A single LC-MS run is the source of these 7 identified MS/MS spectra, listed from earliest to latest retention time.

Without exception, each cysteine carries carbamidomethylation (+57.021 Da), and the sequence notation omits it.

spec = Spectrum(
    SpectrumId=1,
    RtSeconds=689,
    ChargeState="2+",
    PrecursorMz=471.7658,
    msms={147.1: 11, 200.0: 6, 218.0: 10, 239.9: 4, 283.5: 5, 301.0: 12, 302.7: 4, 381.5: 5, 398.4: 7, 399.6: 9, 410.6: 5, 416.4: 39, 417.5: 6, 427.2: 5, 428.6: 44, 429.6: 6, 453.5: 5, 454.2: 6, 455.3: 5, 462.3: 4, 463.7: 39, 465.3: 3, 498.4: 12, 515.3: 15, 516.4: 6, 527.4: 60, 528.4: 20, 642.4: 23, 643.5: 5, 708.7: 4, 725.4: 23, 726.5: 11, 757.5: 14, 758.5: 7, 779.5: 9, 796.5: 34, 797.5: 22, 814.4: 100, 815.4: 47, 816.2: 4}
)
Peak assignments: y1 147.1 | y2 218.0 | b3 301.0 | b4 416.4 | b4 13C 417.5 | precursor-NH3 2+ 463.7 | b5 515.3 | b5 13C 516.4 | y5 527.4 | y5 13C 528.4 | y6 642.4 | y6 13C 643.5 | b7 725.4 | b7 13C 726.5 | y7 757.5 | y7 13C 758.5 | b8-NH3 779.5 | b8 796.5 | y8 814.4 | y8 13C 815.4
Rank 1: KGDDVPLAK (0.99)
Bonds covered: 7 of 8
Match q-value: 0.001
Residues whose order the peaks leave open: P6-L7

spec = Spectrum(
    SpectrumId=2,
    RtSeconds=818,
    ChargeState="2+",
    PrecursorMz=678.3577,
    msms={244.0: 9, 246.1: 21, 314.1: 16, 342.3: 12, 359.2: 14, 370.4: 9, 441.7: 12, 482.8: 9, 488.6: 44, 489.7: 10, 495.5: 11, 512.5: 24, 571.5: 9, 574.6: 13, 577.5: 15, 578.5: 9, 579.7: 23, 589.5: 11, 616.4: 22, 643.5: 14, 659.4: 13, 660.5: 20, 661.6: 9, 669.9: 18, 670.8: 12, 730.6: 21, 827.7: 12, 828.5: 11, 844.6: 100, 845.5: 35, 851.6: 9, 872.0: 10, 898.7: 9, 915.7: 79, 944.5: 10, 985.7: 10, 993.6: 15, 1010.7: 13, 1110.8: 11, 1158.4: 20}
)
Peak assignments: y3-NH3 342.3 | y3 359.2 | y4 488.6 | y4 13C 489.7 | b5-NH3 495.5 | b5 512.5 | y10 2+ 579.7 | y5 616.4 | y6 730.6 | y7 844.6 | y7 13C 845.5 | b8-NH3 851.6 | y8-NH3 898.7 | y8 915.7 | b10 1110.8
Rank 1: VVNQANNQELAR (0.99)
Bonds covered: 8 of 11
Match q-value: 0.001
Residues whose order the peaks leave open: N3-Q4, A11-R12

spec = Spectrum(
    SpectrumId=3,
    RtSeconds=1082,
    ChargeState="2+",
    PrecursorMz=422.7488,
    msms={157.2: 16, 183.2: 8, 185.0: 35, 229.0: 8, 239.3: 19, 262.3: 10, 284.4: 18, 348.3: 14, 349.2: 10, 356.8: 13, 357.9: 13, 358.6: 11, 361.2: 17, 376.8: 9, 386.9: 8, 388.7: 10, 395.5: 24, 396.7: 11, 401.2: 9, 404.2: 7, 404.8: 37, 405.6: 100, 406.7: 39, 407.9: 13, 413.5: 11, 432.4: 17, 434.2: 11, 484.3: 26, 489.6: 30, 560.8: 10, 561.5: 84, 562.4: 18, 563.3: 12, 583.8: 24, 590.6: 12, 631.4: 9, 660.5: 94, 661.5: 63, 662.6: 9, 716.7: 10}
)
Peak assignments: a2 or y1-H2O 157.2 | b2 185.0 | y2 262.3 | b3 284.4 | y3 361.2 | y4 432.4 | b5 484.3 | y5 561.5 | y5 13C 562.4 | y6 660.5
Rank 1: ALVEAVSR (0.99)
Bonds covered: 5 of 7
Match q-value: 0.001
Residues whose order the peaks leave open: A1-L2, S7-R8

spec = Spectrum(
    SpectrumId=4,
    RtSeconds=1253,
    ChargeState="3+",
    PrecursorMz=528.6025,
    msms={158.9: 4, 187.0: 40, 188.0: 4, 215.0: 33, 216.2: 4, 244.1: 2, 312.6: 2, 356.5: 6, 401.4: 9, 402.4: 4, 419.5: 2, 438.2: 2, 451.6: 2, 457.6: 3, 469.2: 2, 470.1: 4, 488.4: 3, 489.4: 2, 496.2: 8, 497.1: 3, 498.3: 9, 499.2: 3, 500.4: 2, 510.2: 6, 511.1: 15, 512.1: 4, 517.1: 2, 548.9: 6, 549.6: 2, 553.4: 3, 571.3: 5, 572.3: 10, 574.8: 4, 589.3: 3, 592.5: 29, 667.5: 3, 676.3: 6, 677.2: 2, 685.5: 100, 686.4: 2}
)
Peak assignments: a2 187.0 | b2 215.0 | y9 2+ 419.5 | b4 488.4 | y11 2+ 498.3 | y12 2+ 548.9 | b5-H2O 571.3 | y6 572.3 | b5 589.3 | y13 2+ 592.5 | y14 2+ 685.5
Rank 1: TLWSTGTAGHPGATAR (0.90)
Bonds covered: 6 of 15
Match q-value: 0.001
Residues whose order the peaks leave open: T1-L2, G6-T7, A8-H10, P11-R16

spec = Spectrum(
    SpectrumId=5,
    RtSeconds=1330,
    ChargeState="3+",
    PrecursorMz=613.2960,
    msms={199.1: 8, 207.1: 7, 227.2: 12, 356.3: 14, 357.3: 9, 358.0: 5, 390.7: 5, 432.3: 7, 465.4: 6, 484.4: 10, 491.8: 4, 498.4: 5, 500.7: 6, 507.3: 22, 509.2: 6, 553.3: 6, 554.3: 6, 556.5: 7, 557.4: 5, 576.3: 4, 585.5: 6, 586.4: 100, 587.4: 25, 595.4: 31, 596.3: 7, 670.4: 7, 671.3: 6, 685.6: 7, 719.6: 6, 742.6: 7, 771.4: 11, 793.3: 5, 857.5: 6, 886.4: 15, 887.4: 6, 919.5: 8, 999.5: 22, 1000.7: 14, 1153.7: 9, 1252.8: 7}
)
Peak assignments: b10 2+ 498.4 | b5 576.3 | y5 586.4 | y5 13C 587.4 | y6 685.6 | y7 742.6 | b12 1153.7 | b13 1252.8
Rank 1: AYPEDGAYAGTGVPVQSR (0.90)
Bonds covered: 5 of 17
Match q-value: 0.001
Residues whose order the peaks leave open: A1-D5, G6-G10, P14-R18

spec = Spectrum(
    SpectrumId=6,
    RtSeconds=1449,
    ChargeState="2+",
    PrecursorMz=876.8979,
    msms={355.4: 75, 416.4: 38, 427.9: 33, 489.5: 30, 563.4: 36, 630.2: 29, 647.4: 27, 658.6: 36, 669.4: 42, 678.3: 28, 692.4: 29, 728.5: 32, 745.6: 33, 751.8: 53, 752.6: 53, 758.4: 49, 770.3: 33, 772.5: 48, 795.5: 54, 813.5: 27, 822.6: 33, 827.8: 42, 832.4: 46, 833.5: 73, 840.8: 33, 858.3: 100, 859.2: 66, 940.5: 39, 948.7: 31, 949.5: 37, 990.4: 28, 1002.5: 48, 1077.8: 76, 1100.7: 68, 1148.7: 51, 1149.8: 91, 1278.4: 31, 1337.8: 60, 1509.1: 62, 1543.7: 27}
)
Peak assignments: y4 416.4 | y5 563.4 | y6 692.4 | y15 2+ 833.5 | y9 948.7 | b9 990.4 | y10 1077.8 | y11 1148.7 | b12 1337.8
Rank 1: SYPQEAENAAEM(ox)AVAR (0.99)
Bonds covered: 8 of 15
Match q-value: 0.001
Residues whose order the peaks leave open: Y2-E5, N8-A9, A13-R16

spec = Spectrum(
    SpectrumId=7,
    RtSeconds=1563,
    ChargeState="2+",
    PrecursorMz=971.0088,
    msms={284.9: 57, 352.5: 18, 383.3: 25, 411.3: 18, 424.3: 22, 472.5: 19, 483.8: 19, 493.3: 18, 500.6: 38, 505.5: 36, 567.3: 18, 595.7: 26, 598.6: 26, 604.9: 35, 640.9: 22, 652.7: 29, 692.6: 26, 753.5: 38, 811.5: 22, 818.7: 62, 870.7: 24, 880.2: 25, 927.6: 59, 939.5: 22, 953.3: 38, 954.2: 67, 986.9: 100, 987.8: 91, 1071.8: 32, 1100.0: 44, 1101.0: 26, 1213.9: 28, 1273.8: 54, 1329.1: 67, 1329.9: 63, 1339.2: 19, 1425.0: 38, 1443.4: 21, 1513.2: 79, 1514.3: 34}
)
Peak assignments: b6-H2O 411.3 | a7 472.5 | b7 500.6 | b8-H2O 595.7 | y12-H2O 2+ 598.6 | y8 818.7 | y10 986.9 | y11 1100.0 | y11 13C 1101.0 | y12 1213.9 | y13 1329.1 | y13 13C 1329.9 | y15 1513.2 | y15 13C 1514.3
Rank 1: GGGGTVALDNLPATLTAEGAR (0.90)
Bonds covered: 7 of 20
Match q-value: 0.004
Residues whose order the peaks leave open: G1-V6, P12-A13, T14-R21

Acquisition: Origin (species): Streptomyces lividans TK24. The study follows how the secreted proteome of Streptomyces lividans TK24 changes with growth medium and growth phase. Cultures were grown in minimal medium, minimal medium with casamino acids, nutrient broth or phage medium. Culture supernatants were sampled in mid-log, late-log and stationary phase, with biological replicates. Culture supernatant filtered, proteins precipitated with TCA/acetone; in-solution digestion (MM, MMCAS) or in-gel digestion (NB, Ph); peptides analysed on Orbitrap Q Exactive / LTQ Orbitrap Velos. Sample details: strain: TK24; material: culture supernatant (secretome); medium: minimal medium; time: late-log exponential phase; method: in-solution digestion. Enzymatic digestion was performed using trypsin. The spectra were recorded with CID fragmentation. MS2 resolution: low (0.5 m/z tolerance).